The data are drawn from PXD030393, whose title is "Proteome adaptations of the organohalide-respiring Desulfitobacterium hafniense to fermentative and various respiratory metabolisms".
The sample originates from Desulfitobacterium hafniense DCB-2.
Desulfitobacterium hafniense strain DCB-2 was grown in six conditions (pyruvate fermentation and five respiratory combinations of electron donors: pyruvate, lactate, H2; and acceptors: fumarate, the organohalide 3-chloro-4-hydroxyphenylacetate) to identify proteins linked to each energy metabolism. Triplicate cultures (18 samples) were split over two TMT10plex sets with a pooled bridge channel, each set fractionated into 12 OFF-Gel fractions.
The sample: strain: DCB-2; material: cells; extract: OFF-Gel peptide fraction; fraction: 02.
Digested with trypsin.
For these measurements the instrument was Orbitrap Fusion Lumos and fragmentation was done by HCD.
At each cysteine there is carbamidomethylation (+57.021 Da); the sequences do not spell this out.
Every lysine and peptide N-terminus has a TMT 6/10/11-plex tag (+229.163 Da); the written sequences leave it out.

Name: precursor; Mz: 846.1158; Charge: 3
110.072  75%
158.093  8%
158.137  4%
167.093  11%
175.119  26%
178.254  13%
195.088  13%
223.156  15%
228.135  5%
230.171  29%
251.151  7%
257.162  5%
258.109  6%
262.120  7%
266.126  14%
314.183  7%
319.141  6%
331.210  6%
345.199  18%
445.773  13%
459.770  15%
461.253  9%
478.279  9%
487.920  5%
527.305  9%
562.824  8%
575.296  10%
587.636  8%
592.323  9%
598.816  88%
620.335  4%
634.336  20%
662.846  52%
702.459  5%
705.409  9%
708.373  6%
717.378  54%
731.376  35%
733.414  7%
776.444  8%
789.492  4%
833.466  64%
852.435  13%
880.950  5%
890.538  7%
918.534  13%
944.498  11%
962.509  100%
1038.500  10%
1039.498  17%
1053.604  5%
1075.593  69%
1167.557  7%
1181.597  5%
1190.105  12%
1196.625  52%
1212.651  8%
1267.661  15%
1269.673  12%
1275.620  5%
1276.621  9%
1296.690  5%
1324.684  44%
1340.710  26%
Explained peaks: 175.119 y1+; 331.210 y3+; 478.279 y4+; 592.323 y5+; 705.409 y6+; 776.444 y7+; 833.466 y8+; 962.509 y9+; 1075.593 y10+; 1212.651 y11+; 1269.673 y12+; 1340.710 y13+; 345.199 b1+; 702.459 b2+; 789.492 b3+; 918.534 b4+; 459.770 b4++; 1196.625 b6+; 598.816 b6++; 1267.661 b7+; 634.336 b7++; 1324.684 b8+; 662.846 b8++; 731.376 b9++; 852.435 b11++; 880.950 b12++; 158.093 y1-NH3+; 257.162 y2-NH3+; 314.183 y3-NH3+; 461.253 y4-NH3+; 575.296 y5-NH3+; 944.498 y9-H2O+; 890.538 a4+; 1296.690 a8+; 167.093 GH-CO internal; 195.088 GH internal; 223.156 HI-CO internal; 228.135 LN internal; 251.151 HI internal; 258.109 EGA internal; 262.120 NF internal; 266.126 AGH internal; 319.141 NFG internal; 110.072 immonium H; 230.171 whole tag
Peptide call: DKSEYDAGHIEGALNFGVR
P(correct): 99%
PTMs: only the fixed ones | Molecular formula: C106[13C]8H176N28[15N]2O35 | Theoretical neutral mass: 2535.3123 Da | Mass error: +5.2 ppm | Cleavages seen: 16 of 18